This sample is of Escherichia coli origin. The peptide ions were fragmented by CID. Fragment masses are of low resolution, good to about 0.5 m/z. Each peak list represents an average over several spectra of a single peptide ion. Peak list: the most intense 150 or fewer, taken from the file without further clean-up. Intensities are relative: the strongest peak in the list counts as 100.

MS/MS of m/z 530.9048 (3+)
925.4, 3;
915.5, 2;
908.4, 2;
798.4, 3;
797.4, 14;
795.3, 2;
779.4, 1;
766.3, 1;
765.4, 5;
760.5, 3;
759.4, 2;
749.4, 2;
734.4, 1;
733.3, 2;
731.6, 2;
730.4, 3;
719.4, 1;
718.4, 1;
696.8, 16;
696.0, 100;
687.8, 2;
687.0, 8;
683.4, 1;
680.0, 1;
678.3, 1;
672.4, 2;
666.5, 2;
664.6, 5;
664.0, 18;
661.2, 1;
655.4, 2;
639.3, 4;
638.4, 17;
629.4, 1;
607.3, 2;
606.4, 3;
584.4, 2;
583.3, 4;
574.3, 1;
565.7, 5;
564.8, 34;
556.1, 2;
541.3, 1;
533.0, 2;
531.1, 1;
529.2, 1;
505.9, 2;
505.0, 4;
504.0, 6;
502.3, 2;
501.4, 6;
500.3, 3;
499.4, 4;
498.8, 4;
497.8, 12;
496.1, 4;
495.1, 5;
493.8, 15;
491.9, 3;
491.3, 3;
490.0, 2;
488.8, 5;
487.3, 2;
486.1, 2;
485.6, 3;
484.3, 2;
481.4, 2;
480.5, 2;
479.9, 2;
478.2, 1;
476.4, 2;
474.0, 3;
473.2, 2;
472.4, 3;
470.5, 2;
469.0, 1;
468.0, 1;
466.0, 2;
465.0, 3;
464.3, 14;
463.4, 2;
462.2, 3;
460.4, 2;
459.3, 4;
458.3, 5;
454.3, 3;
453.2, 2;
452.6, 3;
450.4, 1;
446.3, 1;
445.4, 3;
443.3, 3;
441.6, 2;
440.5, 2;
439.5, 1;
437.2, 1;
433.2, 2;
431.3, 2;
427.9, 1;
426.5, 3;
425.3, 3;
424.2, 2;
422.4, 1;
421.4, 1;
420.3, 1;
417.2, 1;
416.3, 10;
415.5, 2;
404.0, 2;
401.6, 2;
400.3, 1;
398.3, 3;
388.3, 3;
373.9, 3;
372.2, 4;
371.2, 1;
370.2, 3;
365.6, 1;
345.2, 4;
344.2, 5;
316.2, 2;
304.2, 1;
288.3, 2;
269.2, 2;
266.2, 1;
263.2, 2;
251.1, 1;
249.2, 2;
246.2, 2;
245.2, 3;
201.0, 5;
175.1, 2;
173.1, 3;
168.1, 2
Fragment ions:
173.1 a2
201.0 b2
316.2 b3
425.3 y3
464.3 y13+++
493.8 y9++
564.8 y11++
583.3 y5
584.4 y5 isotope
638.4 y12++
687.0 y13-H2O++
696.0 y13++
730.4 y6
Possible peptides: {"AEDM[+15.9949]AAANAM[+15.9949]ASHLR": "99%"}
PTMs: oxidation on M4 and oxidation on M10
Source protein: Cysteine--tRNA ligase (cysS, P21888)
Protein positions: 371-385